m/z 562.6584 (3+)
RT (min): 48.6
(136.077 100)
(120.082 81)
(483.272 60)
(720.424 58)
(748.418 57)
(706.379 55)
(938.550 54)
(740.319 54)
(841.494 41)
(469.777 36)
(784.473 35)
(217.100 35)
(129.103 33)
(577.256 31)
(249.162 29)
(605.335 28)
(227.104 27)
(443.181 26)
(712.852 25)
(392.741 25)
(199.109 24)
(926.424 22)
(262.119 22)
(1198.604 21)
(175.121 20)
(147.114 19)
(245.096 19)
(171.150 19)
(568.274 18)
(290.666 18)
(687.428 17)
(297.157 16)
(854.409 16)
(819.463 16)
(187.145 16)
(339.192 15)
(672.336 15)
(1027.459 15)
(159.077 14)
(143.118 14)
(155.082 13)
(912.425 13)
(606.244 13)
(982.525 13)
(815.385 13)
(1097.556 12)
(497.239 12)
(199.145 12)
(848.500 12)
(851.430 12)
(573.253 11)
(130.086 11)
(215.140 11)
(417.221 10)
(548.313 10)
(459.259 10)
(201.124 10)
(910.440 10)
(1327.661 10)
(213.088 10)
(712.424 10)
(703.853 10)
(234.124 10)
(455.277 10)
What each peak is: [(483.27, "b5"), (720.42, "a8"), (748.42, "b8"), (938.55, "y9"), (841.49, "y8"), (469.78, "y9++"), (784.47, "y7"), (392.74, "y7++"), (175.12, "y1"), (290.67, "b6++"), (687.43, "y6"), (339.19, "b7++"), (982.53, "b11-NH3"), (455.28, "a5")]
Peptide candidates:
  SRPAAPPAPGPGQLTLR, probability 99%
PTMs: none | Molecular formula: C74H124N24O21 | Calculated mass: 1684.9373 Da | Precursor error: +9.5 ppm | Bonds covered: 8 of 16 | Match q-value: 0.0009 | Species: Homo sapiens | Measured neutral mass: 1684.953 Da

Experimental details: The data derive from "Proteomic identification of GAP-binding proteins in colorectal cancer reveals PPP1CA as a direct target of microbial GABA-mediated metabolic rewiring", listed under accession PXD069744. The sample was taken from Homo sapiens. Experimental condition: strain: RKO; material: cell lysate; health: colorectal cancer; treatment: glyceraldehyde 3-phosphate. The digestion used trypsin. Precursors were fragmented using HCD; instrument: Orbitrap Fusion Lumos.